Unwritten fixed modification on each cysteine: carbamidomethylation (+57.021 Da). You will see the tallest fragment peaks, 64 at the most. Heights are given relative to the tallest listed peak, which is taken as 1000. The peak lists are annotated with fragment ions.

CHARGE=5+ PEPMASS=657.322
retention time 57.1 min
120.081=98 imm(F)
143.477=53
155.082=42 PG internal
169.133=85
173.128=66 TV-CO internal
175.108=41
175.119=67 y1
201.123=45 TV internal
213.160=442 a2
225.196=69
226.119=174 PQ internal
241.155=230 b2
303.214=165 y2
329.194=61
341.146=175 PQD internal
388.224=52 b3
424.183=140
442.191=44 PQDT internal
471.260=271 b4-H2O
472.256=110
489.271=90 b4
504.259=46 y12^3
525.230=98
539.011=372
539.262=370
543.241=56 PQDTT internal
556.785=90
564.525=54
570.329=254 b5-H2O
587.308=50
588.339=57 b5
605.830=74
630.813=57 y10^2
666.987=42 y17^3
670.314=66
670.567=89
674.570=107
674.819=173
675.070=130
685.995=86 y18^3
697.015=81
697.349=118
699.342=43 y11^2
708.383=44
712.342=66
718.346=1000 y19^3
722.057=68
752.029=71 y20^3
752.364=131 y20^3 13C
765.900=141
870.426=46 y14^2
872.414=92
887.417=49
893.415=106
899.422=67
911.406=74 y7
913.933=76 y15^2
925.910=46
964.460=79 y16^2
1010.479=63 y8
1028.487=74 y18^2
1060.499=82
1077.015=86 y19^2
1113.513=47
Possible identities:
* (+26.02)-TIFTVPQDTTPGATSNDLHHLVSVM(+15.99)CDKR	likely, 80%

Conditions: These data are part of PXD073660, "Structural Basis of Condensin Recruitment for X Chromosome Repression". Species sampled: Caenorhabditis elegans. The protein sample was treated with trypsin for digestion. What were the spectra measured on? Orbitrap Ascend.